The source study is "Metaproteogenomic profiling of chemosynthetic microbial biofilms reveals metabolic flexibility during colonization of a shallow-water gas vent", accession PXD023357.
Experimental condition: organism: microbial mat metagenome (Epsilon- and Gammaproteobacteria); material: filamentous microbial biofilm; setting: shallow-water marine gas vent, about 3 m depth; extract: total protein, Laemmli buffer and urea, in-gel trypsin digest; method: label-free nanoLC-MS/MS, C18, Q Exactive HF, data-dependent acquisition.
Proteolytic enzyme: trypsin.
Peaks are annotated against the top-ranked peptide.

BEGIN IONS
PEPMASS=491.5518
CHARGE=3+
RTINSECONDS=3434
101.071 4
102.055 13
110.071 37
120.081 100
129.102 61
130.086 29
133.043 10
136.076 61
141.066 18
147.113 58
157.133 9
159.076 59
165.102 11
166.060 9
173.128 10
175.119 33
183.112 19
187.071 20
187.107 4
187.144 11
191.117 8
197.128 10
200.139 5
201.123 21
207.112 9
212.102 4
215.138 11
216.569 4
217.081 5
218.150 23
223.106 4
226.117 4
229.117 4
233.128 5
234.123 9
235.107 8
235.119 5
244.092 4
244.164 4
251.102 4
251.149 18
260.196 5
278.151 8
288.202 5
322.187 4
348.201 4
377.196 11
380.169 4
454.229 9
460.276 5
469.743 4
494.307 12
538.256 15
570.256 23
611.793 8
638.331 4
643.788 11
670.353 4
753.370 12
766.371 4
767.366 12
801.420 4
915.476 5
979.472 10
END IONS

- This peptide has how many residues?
  12 residues long.

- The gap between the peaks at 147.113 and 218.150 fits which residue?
  Gap: 71.037 | Match: alanine (A) | Residue mass: 71.037

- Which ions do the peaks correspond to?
  y1: 147.113
y2: 218.150
y4: 460.276
y8: 979.472
y9^2: 570.256
y10^2: 643.788
b2: 187.071
y1-H2O: 129.102
y1-NH3: 130.086
y2-H2O: 200.139
y2-NH3: 201.123
y8-CH4SO: 915.476
y9-CH4SO^2: 538.256
y10-CH4SO^2: 611.793
a2: 159.076
immonium E: 102.055
immonium F: 120.081
immonium C(cam): 133.043

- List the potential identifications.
  DAFC(+57.02)DM(+15.99)EKLEAK
How sure: almost certain

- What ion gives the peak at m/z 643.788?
  Ion: y10^2. m/z: 643.788. Corresponds to the last 10 residues (FCDMEKLEAK), charge 2+.